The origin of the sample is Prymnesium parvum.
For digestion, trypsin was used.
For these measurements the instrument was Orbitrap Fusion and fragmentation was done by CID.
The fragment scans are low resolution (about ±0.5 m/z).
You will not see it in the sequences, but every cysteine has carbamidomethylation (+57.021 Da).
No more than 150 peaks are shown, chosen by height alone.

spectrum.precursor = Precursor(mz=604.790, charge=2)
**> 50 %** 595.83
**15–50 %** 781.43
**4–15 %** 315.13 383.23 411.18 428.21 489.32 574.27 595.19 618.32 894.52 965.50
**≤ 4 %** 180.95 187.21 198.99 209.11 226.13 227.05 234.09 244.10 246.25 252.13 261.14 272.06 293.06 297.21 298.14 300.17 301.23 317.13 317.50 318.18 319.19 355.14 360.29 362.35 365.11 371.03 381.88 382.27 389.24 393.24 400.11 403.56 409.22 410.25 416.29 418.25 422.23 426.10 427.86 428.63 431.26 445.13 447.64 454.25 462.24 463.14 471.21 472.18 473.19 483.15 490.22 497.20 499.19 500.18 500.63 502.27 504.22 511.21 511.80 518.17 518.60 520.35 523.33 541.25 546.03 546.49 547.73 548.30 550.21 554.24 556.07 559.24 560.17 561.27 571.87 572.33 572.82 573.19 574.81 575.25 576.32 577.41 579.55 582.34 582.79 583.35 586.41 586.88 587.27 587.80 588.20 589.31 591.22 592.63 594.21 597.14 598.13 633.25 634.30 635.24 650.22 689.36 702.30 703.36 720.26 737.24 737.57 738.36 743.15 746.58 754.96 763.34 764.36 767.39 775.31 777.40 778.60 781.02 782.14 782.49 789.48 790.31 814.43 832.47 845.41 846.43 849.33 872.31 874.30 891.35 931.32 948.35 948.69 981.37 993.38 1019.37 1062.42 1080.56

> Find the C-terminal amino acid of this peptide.
Lysine, written K.

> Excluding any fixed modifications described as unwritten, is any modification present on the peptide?
No, there is none to report.

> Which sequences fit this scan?
QDAIYEEVNK
Confidence: very strong, 99%

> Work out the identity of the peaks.
y2 261.14 | y3 360.29 | y4 489.32 | y5 618.32 | y6 781.43 | y7 894.52 | y8 965.50 | b3 315.13 | b4 428.21 | y6-NH3 764.36 | b4-NH3 411.18 | b5-NH3 574.27 | b6-NH3 703.36 | precursor-H2O(2+) 595.83 | y4+i 490.22

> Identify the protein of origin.
TauD/TfdA-like domain-containing protein (AB1Y20_019247, A0AB34JVA2), residues 168 to 177.

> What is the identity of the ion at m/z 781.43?
Ion: y6. m/z: 781.43. Corresponds to the last 6 residues (YEEVNK), charge 1+.

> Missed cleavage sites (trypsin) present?
No missed cleavages.

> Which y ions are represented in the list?
y2, y3, y4, y5, y6, y7 and y8.